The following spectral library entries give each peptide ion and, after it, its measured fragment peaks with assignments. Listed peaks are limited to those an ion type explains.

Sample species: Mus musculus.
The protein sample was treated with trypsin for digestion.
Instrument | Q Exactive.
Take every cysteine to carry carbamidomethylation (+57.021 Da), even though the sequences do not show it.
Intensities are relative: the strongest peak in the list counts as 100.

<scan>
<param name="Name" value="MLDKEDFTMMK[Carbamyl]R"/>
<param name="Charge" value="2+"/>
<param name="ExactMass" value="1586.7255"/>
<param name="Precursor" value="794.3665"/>
<mass_to_charge>217.136 1100.484 1587.727 971.442 1343.608 244.129 1228.585 856.415 1326.580 1083.458 617.295 709.347 175.119 360.158 954.416 1211.550 732.321 608.299 104.053 599.284 839.387 373.171 1456.688 477.260 488.252 1439.671 488.197 692.321 879.393 346.219 357.212 355.160 980.432 1082.474 1242.516 486.254 785.363 591.271 460.231</mass_to_charge>
<intensity>100 88 86 84 67 62 56 55 51 50 43 39 34 33 31 29 26 22 22 20 17 16 16 14 11 11 10 10 8 7 7 7 6 5 5 5 5 4 4</intensity>
<ann>"a2" "y8" "prec" "y7" "y10" "internal-DK" "y9" "y6" "y10-NH3" "y8-NH3" "b5" "y5" "y1" "b3" "y7-NH3" "y9-NH3" "b6" "y4" "immonium M" "b5-H2O" "y6-NH3" "internal-DKE" "y11" "y3" "b4" "y11-NH3" "internal-DKED" "y5-NH3" "b7" "y2" "internal-LDK" "internal-DKE-H2O" "b8" "y8-H2O" "b10" "internal-LDKE" "prec-H2O^2+" "y4-NH3" "y3-NH3"</ann>
</scan>
Match confidence: fairly confident

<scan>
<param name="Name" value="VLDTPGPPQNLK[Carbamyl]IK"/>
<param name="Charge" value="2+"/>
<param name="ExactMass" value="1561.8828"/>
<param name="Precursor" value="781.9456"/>
<mass_to_charge>980.585 1134.662 567.834 185.164 217.081 213.159 328.185 883.537 1037.608 1117.633 429.234 129.102 147.112 127.087 330.165 130.086 260.196 963.560 155.081 252.134 431.296 559.323 201.123 618.356 519.309 229.118</mass_to_charge>
<intensity>100 75 52 46 34 34 33 27 23 22 22 18 16 15 13 13 12 10 7 5 5 5 5 4 4 4</intensity>
<ann>"y8" "y10" "y10^2+" "a2" "internal-DT" "b2" "b3" "y7" "y9" "y10-NH3" "b4" "y1-H2O" "y1" "internal-PG-CO" "internal-LDT" "y1-NH3" "y2" "y8-NH3" "internal-PG" "internal-PGP" "y3" "y10-NH3^2+" "internal-LD-CO" "y11^2+" "y9^2+" "internal-LD"</ann>
</scan>
Match confidence: fairly confident